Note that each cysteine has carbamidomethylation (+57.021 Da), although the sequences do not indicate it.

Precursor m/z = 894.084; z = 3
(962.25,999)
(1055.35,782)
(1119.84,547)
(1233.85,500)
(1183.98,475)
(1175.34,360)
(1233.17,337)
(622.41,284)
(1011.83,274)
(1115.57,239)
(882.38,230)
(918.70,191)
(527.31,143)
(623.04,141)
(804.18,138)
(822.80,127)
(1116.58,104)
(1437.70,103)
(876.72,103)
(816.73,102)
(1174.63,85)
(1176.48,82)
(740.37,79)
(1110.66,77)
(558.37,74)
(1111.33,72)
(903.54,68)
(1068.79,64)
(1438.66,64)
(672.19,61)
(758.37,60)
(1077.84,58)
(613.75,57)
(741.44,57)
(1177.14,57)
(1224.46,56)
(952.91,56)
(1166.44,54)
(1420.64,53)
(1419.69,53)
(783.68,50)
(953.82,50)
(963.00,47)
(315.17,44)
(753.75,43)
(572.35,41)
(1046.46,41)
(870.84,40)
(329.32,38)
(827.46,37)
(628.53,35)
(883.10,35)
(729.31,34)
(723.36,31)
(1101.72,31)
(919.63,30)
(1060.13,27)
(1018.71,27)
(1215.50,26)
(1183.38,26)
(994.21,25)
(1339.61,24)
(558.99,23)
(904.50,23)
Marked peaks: 329.32: y3 +PGR; 527.31: y5 +PT; 628.53: y6 +T; 729.31: y7 +T; 903.54: y9 +SS; 1115.57: y11 +PD; 558.37: y11++; 622.41: y12++ +K; 804.18: y15++ +TM[+31.9898]V; 918.70: y17++ +ND; 962.25: y18++ +S; 1011.83: y19++ +V; 1055.35: y20++ +S; 1119.84: y21++ +E; 1183.98: y22++ +Q; 1233.17: y23++ +V; 315.17: b3 +SQV; 572.35: b5 +QE; 758.37: b7 +SV; 1437.70: b13; 1174.63: y22-H2O++; 740.37: b7-H2O; 827.46: b8-H2O; 1419.69: b13-H2O; 1420.64: b13-NH3; 816.73: y23-H2O+++ or y8; 822.80: y23+++ or b15-H2O++; 904.50: y9 13C; 1116.58: y11 13C; 1438.66: b13 13C
Peptide: SQVQESVSNDTM[+31.9898]VKPDSSTTPTPGR
Confidence: probable, 85%
Molecular formula: C107H178N32O46S
Calculated monoisotopic mass: 2679.2294 Da
From protein: Phototropin-2 (PHOT2, P93025)
Residues: 284-308
Taxon: Arabidopsis thaliana
Measured neutral mass: 2679.230 Da
Order taken from the database: S1-Q2, N9-D10, T11-V13, P15-D16, P21-T22, P23-R25

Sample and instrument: The origin of the sample is Arabidopsis thaliana. Experimental condition: material: recombinant phototropin2 protein. Proteolysis: trypsin. Source instrument: LTQ Orbitrap. Expect fragment mass errors of up to 0.5 m/z.